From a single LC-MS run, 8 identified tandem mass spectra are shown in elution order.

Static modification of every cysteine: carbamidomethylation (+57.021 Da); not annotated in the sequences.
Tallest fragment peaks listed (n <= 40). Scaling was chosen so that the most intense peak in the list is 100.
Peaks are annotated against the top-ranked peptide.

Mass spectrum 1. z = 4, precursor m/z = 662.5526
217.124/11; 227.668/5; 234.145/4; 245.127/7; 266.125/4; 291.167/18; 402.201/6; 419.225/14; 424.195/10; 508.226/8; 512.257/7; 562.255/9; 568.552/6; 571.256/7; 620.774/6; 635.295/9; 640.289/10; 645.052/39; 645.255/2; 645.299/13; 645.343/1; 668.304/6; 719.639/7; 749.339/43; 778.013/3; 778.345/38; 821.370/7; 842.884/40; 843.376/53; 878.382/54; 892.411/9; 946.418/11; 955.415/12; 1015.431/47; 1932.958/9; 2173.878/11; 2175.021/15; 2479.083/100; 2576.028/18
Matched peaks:
ion	m/z
y22	2479.083
y8	878.382
y9	1015.431
y7	749.339
y15(2+)	842.884
y3	291.167
y4	419.225
b9-17	946.418
int(SAHQ)	424.195
y15(3+)	562.255
y6	635.295
y9(2+)	508.226
int(PF)	245.127
y4-17	402.201
y5-17(2+)	266.125
y2	234.145
y21(3+)	778.013
Interpretation: APFSAHQSHPTSQQQHENSEQGSK
Certainty: highly likely, 90%
Modifications: none; Share of listed intensity explained: 57%; Bonds covered: 10 of 23; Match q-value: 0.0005; Neutral mass: 2646.181 Da

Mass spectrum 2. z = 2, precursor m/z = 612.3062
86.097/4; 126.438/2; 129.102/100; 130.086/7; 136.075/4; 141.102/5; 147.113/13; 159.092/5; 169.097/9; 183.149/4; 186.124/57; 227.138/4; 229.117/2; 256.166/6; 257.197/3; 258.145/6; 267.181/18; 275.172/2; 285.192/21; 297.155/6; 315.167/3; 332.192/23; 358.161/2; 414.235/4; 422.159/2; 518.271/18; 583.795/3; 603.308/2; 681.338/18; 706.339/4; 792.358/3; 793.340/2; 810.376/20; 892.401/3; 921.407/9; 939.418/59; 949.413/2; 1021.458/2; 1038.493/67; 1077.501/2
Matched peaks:
ion	m/z
y1-18	129.102
y8	1038.493
y7	939.418
b2	186.124
y3	332.192
b3	285.192
y6	810.376
y4	518.271
b3-18	267.181
y5	681.338
y1	147.113
b2-17	169.097
y7-18	921.407
y1-17	130.086
y2-17	258.145
imm W	159.092
b4	414.235
b6	706.339
imm Y	136.075
y3-17	315.167
a3	257.197
y6-18	792.358
y9(2+)	583.795
y8-17	1021.458
int(VEE)	358.161
y2	275.172
precursor-18(2+)	603.308
int(VE)	229.117
b9	1077.501
Interpretation: GKVEEYWGQK
Certainty: almost certain, 99%
Modifications: none; Share of listed intensity explained: 92%; Bonds covered: 9 of 9; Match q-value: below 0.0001; Neutral mass: 1222.598 Da

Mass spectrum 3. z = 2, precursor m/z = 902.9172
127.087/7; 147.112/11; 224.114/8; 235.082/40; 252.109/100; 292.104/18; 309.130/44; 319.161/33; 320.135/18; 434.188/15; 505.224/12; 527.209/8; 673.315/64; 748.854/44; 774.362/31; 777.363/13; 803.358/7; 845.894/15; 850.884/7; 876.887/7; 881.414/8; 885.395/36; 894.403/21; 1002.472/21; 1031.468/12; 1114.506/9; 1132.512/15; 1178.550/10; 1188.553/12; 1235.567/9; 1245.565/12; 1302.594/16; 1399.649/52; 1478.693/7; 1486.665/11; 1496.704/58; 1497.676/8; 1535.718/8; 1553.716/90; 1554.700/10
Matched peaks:
ion	m/z
b2	252.109
y16	1553.716
y7	673.315
y15	1496.704
y14	1399.649
y15(2+)	748.854
b3	309.130
b2-17	235.082
b9-17	885.395
y3	319.161
y8	774.362
precursor-17(2+)	894.403
y10	1002.472
b3-17	292.104
y13	1302.594
y4	434.188
b11	1132.512
y17(2+)	845.894
y16(2+)	777.363
y5	505.224
y11	1188.553
y12	1245.565
b10	1031.468
b15	1486.665
y1	147.112
b11-18	1114.506
int(PAADGD)	527.209
a2	224.114
y16-18	1535.718
b8	803.358
y15-18	1478.693
Interpretation: NHGPPGGWVETPAADGDK
Certainty: almost certain, 99%
Modifications: none; Share of listed intensity explained: 91%; Bonds covered: 14 of 17; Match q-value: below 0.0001; Neutral mass: 1803.820 Da

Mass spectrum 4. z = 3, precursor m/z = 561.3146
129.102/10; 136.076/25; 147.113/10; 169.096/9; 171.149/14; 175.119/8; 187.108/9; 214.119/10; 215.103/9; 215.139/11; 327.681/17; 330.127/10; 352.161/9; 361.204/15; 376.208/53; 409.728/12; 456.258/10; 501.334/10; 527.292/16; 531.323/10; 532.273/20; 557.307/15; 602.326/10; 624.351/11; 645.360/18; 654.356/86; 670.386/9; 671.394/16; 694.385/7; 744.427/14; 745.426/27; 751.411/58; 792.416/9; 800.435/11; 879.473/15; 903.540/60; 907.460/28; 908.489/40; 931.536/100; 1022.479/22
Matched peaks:
ion	m/z
b9	931.536
y6	654.356
a9	903.540
y7	751.411
y7(2+)	376.208
y6(2+)	327.681
b5	527.292
b7(2+)	361.204
y5	557.307
b8(2+)	409.728
b6	624.351
b8-18	800.435
y4	456.258
int(VS)	187.108
int(VS-18)	169.096
y1	175.119
Interpretation: SPVSRPPPLPPTSPPR
Certainty: highly likely, 90%
Modifications: none; Share of listed intensity explained: 57%; Bonds covered: 9 of 15; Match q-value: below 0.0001; Neutral mass: 1680.922 Da

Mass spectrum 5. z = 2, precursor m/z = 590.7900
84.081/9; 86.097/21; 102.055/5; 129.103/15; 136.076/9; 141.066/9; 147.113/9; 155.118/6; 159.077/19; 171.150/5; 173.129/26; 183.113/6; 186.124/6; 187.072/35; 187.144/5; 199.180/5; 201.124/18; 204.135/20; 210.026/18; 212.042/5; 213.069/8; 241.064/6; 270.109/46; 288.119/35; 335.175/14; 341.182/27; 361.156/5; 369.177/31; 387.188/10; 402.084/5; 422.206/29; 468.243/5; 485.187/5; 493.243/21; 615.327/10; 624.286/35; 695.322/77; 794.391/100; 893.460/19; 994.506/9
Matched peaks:
ion	m/z
y8	794.391
y7	695.322
b3-18	270.109
b2	187.072
b3	288.119
y6	624.286
b4-18	369.177
y4	422.206
int(TV-28)	173.129
y5	493.243
y2	204.135
y9	893.460
a2	159.077
int(TV)	201.124
y1-18	129.103
y3	335.175
b4	387.188
imm K-17	84.081
y10	994.506
y1	147.113
int(TV-18)	183.113
y2-18	186.124
b5-18	468.243
imm E	102.055
int(AMAS)	361.156
Interpretation: GETVVAMASMGK
Certainty: almost certain, 99%
Modifications: none; Share of listed intensity explained: 80%; Bonds covered: 10 of 11; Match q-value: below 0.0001; Neutral mass: 1179.565 Da

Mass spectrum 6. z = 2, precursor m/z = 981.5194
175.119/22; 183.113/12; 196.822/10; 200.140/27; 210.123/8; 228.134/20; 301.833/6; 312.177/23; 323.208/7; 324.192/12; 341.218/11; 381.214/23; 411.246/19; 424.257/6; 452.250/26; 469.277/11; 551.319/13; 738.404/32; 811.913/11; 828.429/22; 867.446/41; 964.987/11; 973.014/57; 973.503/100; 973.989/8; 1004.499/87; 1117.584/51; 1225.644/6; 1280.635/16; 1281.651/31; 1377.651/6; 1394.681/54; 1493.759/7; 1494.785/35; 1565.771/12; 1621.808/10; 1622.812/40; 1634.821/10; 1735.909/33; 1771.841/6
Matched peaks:
ion	m/z
y8	1004.499
precursor-17(2+)	973.014
y11	1394.681
y9	1117.584
y7	867.446
y6	738.404
a2	200.140
b5-17	452.250
y2	312.177
b4-17	381.214
y1	175.119
b8-17	828.429
b2	228.134
y3	411.246
y10	1280.635
b6-17	551.319
b3-17	324.192
b3	341.218
b5	469.277
y14	1621.808
b2-18	210.123
y12	1493.759
b3-18	323.208
y11-17	1377.651
Interpretation: QVLGAVNYLHENNVVHR
Certainty: almost certain, 99%
Modifications: none; Share of listed intensity explained: 64%; Bonds covered: 12 of 16; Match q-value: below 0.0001; Neutral mass: 1961.024 Da

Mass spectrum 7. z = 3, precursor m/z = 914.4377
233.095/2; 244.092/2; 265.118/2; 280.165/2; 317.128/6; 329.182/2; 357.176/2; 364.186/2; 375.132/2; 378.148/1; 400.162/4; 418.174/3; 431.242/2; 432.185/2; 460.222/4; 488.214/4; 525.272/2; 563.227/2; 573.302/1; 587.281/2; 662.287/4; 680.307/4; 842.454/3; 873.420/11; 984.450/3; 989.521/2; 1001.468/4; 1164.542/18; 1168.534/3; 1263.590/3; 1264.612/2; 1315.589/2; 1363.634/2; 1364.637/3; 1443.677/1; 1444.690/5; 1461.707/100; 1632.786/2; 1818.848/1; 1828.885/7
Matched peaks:
ion	m/z
y12	1461.707
y9	1164.542
y7	873.420
b3	317.128
y12-17	1444.690
b4-18	400.162
b6	680.307
y8-17	984.450
b4	418.174
y3	431.242
int(MADG)	375.132
int(MT)	233.095
int(TY)	265.118
int(ADGI)	357.176
b5-18	563.227
int(TYV)	364.186
int(ADG)	244.092
Interpretation: NAMTYVIMADGIPTVYQGQEQHFK
Certainty: highly likely, 90%
Modifications: none; Share of listed intensity explained: 74%; Bonds covered: 7 of 23; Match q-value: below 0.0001; Neutral mass: 2740.291 Da

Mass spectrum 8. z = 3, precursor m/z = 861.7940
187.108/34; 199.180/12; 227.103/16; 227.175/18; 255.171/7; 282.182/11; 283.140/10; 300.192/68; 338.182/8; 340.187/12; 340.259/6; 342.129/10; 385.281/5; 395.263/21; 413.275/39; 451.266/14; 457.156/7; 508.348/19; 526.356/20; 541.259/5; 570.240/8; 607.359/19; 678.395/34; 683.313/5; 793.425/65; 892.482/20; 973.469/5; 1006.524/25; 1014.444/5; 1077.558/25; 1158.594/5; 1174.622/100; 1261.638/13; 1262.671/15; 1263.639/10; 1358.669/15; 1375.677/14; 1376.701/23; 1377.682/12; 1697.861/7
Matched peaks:
ion	m/z
y11	1174.622
b3	300.192
y7	793.425
b4	413.275
b2	187.108
y6	678.395
y9	1006.524
y10	1077.558
b4-18	395.263
y8	892.482
b5	526.356
b5-18	508.348
y5	607.359
int(LL)	227.175
int(PE)	227.103
y13-17	1358.669
y3	451.266
y13	1375.677
y12	1261.638
int(LL-28)	199.180
int(PEI)	340.187
b3-18	282.182
int(PAN)	283.140
int(DPE)	342.129
y2	338.182
y16-17	1697.861
int(DDPE)	457.156
int(LLL)	340.259
int(PEINS)	541.259
a4	385.281
Interpretation: SVLLLLDDPEINSPANVDAGVLYR
Certainty: almost certain, 99%
Modifications: none; Share of listed intensity explained: 87%; Bonds covered: 15 of 23; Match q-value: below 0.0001; Neutral mass: 2582.360 Da

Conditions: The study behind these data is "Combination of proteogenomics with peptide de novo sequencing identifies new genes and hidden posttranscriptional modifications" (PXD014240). Species sampled: Sordaria macrospora. The proteins had been digested by trypsin.